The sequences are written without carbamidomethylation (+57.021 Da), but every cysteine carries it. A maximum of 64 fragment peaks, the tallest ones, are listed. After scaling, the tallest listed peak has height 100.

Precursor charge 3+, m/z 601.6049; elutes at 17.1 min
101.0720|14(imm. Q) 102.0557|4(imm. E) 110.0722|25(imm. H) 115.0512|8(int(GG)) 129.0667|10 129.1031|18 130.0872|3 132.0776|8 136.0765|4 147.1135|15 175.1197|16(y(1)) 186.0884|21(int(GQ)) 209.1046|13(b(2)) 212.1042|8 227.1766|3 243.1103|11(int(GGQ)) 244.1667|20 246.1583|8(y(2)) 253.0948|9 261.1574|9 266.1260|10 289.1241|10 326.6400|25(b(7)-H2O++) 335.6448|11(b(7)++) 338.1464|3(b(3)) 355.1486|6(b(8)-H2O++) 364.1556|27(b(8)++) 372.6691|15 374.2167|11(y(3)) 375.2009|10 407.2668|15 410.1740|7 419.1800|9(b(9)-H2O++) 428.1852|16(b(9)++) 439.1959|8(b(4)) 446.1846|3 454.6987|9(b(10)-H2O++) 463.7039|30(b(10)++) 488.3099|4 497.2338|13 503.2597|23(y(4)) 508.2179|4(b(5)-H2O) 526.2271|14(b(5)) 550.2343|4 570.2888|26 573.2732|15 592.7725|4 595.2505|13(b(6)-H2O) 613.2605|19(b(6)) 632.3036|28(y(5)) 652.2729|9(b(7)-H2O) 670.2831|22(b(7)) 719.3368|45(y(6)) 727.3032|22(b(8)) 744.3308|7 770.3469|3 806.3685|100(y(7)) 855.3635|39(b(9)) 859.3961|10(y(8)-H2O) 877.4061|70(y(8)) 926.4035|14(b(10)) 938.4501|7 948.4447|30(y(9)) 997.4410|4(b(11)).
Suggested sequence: HAETSSGGQAASSQ(deam)EQAR (0.95)
Monoisotopic mass: 1801.7827 Da
Mass error: +5.6 ppm
Intensity explained: 74%
Bond coverage: 16 of 17
Source protein: Filaggrin (FLG, P20930)

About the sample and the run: Sample: Homo sapiens. Sample details: material: saliva; clinical group: healthy; fraction: 7. Enzyme used for proteolysis: trypsin. Fragmentation = HCD.